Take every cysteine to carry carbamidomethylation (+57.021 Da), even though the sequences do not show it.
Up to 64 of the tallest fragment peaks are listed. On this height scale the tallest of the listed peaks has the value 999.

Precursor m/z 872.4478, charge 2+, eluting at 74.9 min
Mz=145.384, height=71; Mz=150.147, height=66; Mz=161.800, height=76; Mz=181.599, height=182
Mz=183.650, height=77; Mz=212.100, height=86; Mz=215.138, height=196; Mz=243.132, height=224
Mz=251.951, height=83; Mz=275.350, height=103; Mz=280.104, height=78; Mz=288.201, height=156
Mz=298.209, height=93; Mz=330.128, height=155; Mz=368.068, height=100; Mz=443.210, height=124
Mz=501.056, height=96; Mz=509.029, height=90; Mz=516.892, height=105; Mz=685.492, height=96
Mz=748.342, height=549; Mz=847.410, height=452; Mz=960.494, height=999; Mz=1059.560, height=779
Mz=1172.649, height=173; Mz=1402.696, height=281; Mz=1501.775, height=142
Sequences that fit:
1) ELVDDIVLVSEDEIR [99%]
Modifications: none
Calculated monoisotopic mass: 1742.8938 Da
Mass error: -7.3 ppm
Share of listed intensity explained: 75%
Backbone bonds with an ion: 8 of 14
What each peak is:
  288.20 y2 +IR
  748.34 y6
  847.41 y7 +V
  960.49 y8 +L
  1059.56 y9 +V
  1172.65 y10 +I
  1402.70 y12 +DD
  1501.78 y13 +V
  243.13 b2 +EL
  215.14 a2
  330.13 VDD internal
  443.21 LVDD internal

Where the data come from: Digestion: trypsin. Fragment spectra were generated by HCD and measured on Orbitrap Fusion Lumos.